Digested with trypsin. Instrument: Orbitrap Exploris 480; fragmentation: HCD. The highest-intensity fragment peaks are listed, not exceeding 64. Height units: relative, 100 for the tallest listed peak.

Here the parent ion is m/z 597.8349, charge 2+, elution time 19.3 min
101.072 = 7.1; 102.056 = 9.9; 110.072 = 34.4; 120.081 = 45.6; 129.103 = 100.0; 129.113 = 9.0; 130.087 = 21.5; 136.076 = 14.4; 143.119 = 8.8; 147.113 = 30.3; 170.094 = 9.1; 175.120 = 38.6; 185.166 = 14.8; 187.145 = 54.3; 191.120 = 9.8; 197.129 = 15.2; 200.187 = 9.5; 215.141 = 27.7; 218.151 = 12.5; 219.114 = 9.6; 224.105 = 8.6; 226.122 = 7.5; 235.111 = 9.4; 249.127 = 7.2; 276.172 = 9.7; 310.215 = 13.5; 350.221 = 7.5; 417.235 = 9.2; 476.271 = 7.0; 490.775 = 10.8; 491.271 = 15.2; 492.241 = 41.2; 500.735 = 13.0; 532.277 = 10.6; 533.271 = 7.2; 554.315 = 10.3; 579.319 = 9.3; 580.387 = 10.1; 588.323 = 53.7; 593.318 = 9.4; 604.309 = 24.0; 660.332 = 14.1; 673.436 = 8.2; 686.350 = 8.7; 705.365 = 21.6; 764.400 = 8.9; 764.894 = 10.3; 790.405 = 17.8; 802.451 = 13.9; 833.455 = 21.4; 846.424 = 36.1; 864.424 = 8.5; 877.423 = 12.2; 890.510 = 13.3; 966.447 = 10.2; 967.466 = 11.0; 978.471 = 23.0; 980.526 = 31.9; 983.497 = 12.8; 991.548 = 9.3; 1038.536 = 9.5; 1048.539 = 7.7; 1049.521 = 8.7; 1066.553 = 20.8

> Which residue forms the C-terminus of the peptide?
Residue: lysine (K).

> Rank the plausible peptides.
TLFKNMEIAK, confident, 99%

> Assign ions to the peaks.
129.103  y1-H2O
187.145  a2
120.081  immonium F
846.424  b7-H2O
980.526  y8
147.113  y1
215.141  b2
705.365  y6
130.087  y1-NH3
833.455  y7
197.129  b2-H2O
218.151  y2
490.775  y8²⁺
102.056  immonium E
417.235  y7²⁺
864.424  b7
1048.539  b9
Further peaks fit a co-eluting peptide: FATSWATQER, charge 2, m/z 598.79; its peaks: y1 175.120, b2 219.114, y4 533.271, y5 604.309, y7 877.423, y8 978.471